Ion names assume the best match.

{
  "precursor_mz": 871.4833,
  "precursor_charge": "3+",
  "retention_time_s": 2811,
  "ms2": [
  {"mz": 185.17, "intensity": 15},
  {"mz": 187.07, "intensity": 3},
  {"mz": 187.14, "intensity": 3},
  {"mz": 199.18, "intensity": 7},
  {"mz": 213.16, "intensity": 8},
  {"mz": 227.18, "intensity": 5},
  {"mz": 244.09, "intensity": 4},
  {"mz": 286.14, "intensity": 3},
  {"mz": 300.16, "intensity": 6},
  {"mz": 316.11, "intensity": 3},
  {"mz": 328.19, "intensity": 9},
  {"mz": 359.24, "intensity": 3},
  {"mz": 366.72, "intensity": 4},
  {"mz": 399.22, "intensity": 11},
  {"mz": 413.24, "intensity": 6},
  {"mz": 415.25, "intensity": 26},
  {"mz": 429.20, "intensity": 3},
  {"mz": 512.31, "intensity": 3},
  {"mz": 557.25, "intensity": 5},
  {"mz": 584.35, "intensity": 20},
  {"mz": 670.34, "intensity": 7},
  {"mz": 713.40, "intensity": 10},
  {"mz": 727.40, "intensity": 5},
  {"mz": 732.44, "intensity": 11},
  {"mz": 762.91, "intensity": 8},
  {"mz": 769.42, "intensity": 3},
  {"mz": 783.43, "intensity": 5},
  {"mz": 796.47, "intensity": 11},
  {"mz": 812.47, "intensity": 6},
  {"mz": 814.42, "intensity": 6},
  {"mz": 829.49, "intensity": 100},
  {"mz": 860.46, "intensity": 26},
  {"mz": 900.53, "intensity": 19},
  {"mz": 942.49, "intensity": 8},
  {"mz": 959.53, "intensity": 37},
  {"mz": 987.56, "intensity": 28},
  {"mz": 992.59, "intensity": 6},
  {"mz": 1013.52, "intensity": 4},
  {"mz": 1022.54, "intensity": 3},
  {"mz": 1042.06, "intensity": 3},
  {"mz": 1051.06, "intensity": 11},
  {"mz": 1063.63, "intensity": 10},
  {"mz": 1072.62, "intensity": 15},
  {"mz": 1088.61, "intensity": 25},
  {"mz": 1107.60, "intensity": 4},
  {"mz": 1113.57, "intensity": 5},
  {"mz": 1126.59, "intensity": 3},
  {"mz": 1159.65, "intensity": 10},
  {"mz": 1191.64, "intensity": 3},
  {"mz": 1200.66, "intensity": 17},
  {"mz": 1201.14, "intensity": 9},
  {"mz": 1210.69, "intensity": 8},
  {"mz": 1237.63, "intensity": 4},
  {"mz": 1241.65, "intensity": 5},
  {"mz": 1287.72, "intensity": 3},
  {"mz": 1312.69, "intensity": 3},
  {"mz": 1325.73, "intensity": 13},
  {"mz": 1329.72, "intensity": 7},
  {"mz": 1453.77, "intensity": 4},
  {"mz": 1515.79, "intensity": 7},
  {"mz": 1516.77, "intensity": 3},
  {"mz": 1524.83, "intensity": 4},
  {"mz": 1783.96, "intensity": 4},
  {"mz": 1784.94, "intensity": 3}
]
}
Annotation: -
Best candidate: no reliable match

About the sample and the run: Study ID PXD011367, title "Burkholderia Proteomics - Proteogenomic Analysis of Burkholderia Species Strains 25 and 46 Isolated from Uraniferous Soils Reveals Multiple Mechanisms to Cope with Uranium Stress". Sample origin: Burkholderia sp. H5.7(2011). Sample details: strain: SRS-46; genome: SAMN08567954; material: cells; treatment: untreated (no uranium); dose: 0 µM uranium; time: 1 day; medium: 4 M medium with 0.04% yeast extract. Protease used: trypsin. Instrument | Q Exactive.